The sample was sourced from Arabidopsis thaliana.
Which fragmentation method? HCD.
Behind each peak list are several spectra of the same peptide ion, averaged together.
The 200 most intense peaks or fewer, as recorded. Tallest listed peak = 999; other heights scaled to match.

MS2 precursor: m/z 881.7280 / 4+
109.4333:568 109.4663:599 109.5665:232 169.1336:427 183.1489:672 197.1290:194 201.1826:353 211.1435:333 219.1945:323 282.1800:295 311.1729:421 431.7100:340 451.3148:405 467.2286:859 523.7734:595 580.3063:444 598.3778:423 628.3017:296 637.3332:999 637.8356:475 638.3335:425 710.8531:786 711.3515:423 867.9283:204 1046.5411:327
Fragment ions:
451.3148  y1 +K(itraq8)
598.3778  y2 +F
628.3017  b2 +(itraq8)-YC(cam)
431.7100  b4^2 +PH
467.2286  b5^2 +A
1046.5411  b6 +L
523.7734  b6^2
580.3063  b7^2 +I
637.3332  b8^2 +N
710.8531  b9^2 +M(ox)
867.9283  b12^2 +ISN
169.1336  int PV-28
183.1489  int PI-28
197.1290  int PV
211.1435  int PI
282.1800  int PIA
311.1729  int NPV
637.8356  b8^2 13C
638.3335  b8^2 13C2
711.3515  b9^2 13C
Top hit: (itraq8)-YC(cam)PHALINM(ox)ISNPVNSTVPIAAEIFK(itraq8), probable, 90%
Chemical formula: C145[13C]14H255N39[15N]2O44S2; Calculated mass: 3522.8828 Da; Matched intensity: 82%; From protein: Malate dehydrogenase 1, mitochondrial (At1g53240, Q9ZP06); Species: Arabidopsis thaliana